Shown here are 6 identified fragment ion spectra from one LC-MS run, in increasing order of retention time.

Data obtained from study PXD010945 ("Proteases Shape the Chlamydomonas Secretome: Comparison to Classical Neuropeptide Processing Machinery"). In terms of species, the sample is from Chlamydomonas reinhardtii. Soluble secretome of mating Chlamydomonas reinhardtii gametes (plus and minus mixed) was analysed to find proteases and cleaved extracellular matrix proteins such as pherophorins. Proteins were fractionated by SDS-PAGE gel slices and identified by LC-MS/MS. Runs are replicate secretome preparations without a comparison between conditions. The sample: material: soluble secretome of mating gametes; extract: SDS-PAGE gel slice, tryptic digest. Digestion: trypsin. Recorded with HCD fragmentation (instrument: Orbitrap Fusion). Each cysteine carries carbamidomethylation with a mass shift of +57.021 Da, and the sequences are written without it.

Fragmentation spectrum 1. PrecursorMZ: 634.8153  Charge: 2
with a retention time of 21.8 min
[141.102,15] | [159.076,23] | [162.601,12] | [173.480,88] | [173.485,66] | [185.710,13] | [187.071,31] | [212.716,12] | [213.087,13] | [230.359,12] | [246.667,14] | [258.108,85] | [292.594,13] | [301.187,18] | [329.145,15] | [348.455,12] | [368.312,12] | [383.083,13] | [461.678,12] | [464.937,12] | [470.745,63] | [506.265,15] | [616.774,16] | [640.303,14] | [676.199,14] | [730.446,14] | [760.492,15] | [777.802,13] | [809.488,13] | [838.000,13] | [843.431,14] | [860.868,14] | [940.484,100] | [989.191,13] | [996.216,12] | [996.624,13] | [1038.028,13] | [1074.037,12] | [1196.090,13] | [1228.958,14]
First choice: DAAAPASGAANAPGK
Estimated probability: 90%
Monoisotopic mass: 1267.6157 Da | Mass error: +0.3 ppm | From protein: Carbohydrate kinase PfkB domain-containing protein (CHLRE_13g561850v5, A0A2K3CZ34) | Observed mass: 1267.616 Da
Ions assigned: 159.076 [a_2], 187.071 [b_2], 258.108 [b_3], 301.187 [y_3], 329.145 [b_4], 470.745 [y_11++], 506.265 [y_12++], 843.431 [y_10], 940.484 [y_11]

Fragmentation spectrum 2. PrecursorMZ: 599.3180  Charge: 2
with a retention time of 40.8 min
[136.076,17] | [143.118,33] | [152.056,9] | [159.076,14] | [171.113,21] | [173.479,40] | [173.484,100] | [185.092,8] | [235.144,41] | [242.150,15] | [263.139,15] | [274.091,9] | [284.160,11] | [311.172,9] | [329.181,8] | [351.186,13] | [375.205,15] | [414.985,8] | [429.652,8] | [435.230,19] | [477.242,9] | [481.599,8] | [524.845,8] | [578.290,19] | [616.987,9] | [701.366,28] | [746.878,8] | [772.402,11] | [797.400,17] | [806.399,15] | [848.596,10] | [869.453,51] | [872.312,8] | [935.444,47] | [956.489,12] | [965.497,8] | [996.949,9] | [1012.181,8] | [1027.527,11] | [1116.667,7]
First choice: AVASPAPASAPMK
Estimated probability: 99%
Monoisotopic mass: 1196.6223 Da | Mass error: -0.7 ppm | From protein: Probable N-acetyl-gamma-glutamyl-phosphate reductase, chloroplastic (CHLRE_03g146187v5, A8J2X6) | Observed mass: 1196.621 Da
Ions assigned: 143.118 [a_2], 171.113 [b_2], 242.150 [b_3], 311.172 [b_4-H2O], 329.181 [b_4], 351.186 [y_7++], 375.205 [y_3], 435.230 [y_9++], 701.366 [y_7], 772.402 [y_8], 869.453 [y_9], 956.489 [y_10], 1027.527 [y_11]

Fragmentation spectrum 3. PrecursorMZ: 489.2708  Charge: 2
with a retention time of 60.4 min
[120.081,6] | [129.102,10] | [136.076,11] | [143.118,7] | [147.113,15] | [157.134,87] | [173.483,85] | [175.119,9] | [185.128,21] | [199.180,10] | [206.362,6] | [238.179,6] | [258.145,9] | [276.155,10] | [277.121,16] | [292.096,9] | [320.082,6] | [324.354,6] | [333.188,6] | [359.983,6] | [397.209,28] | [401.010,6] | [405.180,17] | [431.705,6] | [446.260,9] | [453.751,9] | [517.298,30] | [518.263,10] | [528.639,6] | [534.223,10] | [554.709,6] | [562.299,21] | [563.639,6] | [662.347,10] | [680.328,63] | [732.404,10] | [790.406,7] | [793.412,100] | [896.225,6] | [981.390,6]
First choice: ALIM[+31.9898]AGLEK
Estimated probability: 90%
Monoisotopic mass: 976.5263 Da | Mass error: +0.7 ppm | From protein: 3-oxoacyl-[acyl-carrier-protein] synthase (CHLRE_11g467723v5, A0A2K3D7U3) | Observed mass: 976.527 Da
Ions assigned: 129.102 [y_1-H2O], 147.113 [y_1], 157.134 [a_2], 185.128 [b_2], 258.145 [y_2-H2O], 276.155 [y_2], 277.121 [IM[+31.9898] internal], 292.096 [M[+31.9898]AG internal], 397.209 [y_7++], 405.180 [IM[+31.9898]AG internal], 446.260 [y_4], 453.751 [y_8++], 517.298 [y_5], 680.328 [y_6], 793.412 [y_7]

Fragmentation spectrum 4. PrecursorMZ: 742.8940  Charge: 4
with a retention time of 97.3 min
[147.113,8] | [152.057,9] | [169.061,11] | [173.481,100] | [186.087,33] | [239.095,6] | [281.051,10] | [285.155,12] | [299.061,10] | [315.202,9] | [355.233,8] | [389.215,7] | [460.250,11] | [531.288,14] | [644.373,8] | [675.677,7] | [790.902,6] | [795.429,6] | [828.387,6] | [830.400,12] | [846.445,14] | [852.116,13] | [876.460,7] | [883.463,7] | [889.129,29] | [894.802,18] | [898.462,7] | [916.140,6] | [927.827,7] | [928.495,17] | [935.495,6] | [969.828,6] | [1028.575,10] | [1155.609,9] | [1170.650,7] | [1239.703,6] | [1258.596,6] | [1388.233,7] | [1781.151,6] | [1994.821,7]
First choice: ANVQGNTPLHLAAVN[+0.9840]GHTAAAEALLAAGANK at M+2
Estimated probability: 85%
Monoisotopic mass: 2965.5370 Da | From protein: Uncharacterized protein (CHLRE_05g248100v5, A0A2K3DS08) | Observed mass: 2967.547 Da (M+2 peak)
Ions assigned: 147.113 [y_1], 169.061 [b_2-NH3], 186.087 [b_2], 285.155 [b_3], 355.233 [LAAV internal], 389.215 [y_4], 460.250 [y_5], 531.288 [y_6], 644.373 [y_7], 790.902 [y_17++], 852.116 [y_27+++], 894.802 [y_28+++], 927.827 [y_29+++], 1028.575 [y_11], 1170.650 [y_13]

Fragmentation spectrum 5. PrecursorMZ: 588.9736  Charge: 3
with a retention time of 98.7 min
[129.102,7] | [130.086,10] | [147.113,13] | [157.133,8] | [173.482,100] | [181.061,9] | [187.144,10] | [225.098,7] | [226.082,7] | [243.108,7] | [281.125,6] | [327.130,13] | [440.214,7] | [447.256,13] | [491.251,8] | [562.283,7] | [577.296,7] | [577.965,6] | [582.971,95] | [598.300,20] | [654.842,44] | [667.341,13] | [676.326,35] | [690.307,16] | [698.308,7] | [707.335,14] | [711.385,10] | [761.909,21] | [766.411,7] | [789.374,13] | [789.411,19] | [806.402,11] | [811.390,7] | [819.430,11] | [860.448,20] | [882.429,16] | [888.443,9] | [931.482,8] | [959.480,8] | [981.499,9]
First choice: QNTLLDVVAINDSGGVK with a sodium ion in place of a proton (+21.982 Da) (unlocalised)
Estimated probability: 90%
From protein: Glyceraldehyde-3-phosphate dehydrogenase A, chloroplastic (GAPA, P50362) | Observed mass: 1763.899 Da
Ions assigned: 129.102 [y_1-H2O], 130.086 [y_1-NH3], 147.113 [y_1], 225.098 [b_2-H2O], 226.082 [b_2-NH3], 243.108 [b_2], 327.130 [b_3-NH3], 440.214 [b_4-NH3], 447.256 [y_5], 491.251 [y_10++], 582.971 [parent-H2O+++], 598.300 [y_12++], 654.842 [y_13++], 667.341 [b_6-H2O], 698.308 [y_7], 711.385 [y_14++], 761.909 [y_15++], 766.411 [b_7-H2O], 811.390 [y_8], 882.429 [y_9], 981.499 [y_10]

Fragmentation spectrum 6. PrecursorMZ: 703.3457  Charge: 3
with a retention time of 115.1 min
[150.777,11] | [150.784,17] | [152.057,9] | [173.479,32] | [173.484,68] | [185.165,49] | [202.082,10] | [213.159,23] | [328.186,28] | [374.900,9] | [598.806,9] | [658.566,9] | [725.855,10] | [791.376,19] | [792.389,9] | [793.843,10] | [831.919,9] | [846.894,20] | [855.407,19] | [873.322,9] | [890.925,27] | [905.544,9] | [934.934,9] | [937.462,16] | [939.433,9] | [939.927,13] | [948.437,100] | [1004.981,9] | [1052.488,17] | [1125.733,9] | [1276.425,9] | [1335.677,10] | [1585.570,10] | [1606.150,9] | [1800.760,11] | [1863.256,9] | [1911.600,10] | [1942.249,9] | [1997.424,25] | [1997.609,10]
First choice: VLDAQMDALVDEVKDW[+31.9898]TK
Estimated probability: 85%
Monoisotopic mass: 2107.0143 Da | Mass error: +0.4 ppm | From protein: Chloroplast triosephosphate isomerase (TIM, Q5S7Y5) | Observed mass: 2107.015 Da
Ions assigned: 185.165 [a_2], 213.159 [b_2], 328.186 [b_3], 725.855 [y_12++], 791.376 [y_13++], 846.894 [y_14-NH3++], 855.407 [y_14++], 890.925 [y_15++], 937.462 [y_7], 939.433 [y_16-H2O++], 939.927 [y_16-NH3++], 948.437 [y_16++], 1004.981 [y_17++], 1052.488 [y_8], 1335.677 [y_11]